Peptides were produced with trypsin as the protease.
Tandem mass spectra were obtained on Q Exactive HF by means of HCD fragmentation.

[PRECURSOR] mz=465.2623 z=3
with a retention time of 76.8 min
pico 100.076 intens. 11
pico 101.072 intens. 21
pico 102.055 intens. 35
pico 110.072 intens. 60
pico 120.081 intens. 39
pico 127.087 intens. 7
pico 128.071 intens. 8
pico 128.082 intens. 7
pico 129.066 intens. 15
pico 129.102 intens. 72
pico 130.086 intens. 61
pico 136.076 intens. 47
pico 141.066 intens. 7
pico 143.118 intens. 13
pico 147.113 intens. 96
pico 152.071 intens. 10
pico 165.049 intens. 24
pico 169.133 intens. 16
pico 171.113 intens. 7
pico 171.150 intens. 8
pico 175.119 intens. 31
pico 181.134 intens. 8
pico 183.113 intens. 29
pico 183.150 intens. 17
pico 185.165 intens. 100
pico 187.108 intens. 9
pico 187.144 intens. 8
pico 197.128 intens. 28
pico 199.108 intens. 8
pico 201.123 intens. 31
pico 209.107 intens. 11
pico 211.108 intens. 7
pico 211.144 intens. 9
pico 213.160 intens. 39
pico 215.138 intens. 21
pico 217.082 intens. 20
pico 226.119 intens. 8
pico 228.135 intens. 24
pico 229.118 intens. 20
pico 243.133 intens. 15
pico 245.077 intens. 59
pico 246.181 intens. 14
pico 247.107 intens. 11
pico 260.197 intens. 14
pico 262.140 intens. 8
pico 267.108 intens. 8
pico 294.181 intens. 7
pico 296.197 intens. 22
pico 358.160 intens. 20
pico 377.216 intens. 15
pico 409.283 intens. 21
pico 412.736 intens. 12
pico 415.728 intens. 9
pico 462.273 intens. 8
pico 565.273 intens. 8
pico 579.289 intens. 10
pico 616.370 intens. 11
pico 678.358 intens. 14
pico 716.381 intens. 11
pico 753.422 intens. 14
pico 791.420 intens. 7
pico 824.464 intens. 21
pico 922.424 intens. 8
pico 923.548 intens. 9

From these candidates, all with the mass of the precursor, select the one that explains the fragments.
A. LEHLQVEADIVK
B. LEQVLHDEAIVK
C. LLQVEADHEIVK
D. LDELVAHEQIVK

Choice D (LDELVAHEQIVK). Per candidate, the matched b and y ions number 3 for A, 3 for B, 2 for C and 11 for D.

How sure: 99%
Ions assigned: 101.072 (immonium Q); 102.055 (immonium E); 110.072 (immonium H); 129.102 (y1-H2O); 130.086 (y1-NH3); 147.113 (y1); 201.123 (a2); 211.108 (b2-H2O); 229.118 (b2); 246.181 (y2); 358.160 (b3); 377.216 (y6²⁺); 412.736 (y7²⁺); 462.273 (y8²⁺); 616.370 (y5); 753.422 (y6); 824.464 (y7); 923.548 (y8)